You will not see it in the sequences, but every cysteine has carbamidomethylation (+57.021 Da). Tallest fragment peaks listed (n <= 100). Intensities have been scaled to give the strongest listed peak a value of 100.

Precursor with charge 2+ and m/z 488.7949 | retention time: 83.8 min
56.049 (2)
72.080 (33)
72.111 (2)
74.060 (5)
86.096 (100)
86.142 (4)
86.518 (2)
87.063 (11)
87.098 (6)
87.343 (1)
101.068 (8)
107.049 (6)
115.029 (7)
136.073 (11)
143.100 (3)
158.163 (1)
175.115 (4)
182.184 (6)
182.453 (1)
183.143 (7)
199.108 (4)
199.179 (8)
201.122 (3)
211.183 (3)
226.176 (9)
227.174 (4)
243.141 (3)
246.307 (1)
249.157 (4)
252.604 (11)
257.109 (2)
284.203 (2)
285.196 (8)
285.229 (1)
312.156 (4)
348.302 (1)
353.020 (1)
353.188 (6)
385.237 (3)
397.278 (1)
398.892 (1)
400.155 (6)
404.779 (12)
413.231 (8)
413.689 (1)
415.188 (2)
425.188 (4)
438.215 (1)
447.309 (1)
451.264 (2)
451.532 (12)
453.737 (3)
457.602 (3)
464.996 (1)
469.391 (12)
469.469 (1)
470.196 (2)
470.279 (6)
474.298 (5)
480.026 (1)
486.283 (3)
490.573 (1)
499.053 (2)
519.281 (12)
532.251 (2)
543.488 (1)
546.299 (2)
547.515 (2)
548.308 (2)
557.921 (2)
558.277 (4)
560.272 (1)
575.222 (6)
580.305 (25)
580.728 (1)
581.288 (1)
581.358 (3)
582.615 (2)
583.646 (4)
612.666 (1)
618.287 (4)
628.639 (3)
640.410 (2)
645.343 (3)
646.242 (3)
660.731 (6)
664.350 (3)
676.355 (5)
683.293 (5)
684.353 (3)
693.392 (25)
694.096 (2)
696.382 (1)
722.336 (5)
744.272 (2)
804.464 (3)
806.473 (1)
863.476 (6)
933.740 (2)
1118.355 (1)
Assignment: LGILEYLR 0.95
PTMs: none
Error: -0.1 ppm
Cleavages seen: 5 of 7
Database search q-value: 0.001
From protein: 3-hydroxyacyl-CoA dehydrogenase (hbd3, I3RB66)
Position in protein: 239-246
Order taken from the database: L1-G2, Y6-L7
Ion assignments:
immonium L/I 86.096
immonium Y 136.073
y1 175.115
b4 397.278
y3 451.264
internal ILEY 519.281
y4 580.305
y5-NH3 676.355
y5 693.392
y6 806.473

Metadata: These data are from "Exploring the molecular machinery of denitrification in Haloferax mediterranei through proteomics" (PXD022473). Material from Haloferax mediterranei ATCC 33500 was analysed. Membrane pellet solubilised with Triton X-100, enriched by DEAE-Sepharose then Q-Sepharose; TCA precipitation, reduction, alkylation, trypsin in-solution digestion, C18 desalting; Agilent 1290 LC with AdvanceBio peptide mapping column, 6550 QTOF, positive ESI, Auto MS/MS top 20. Recorded for this sample: strain: R-4 (ATCC 33500); material: membrane fraction (detergent micelles); genotype: wild type; treatment: anaerobic with 50 mM nitrate (denitrifying); time: 6 days anaerobic incubation; medium: 20% salt water with 0.5% yeast extract; extract: Triton X-100 solubilised membrane proteins; method: reversed-phase peptide LC, positive ESI QTOF, Auto MS/MS. The proteins had been digested by trypsin. Tandem mass spectra were obtained by CID.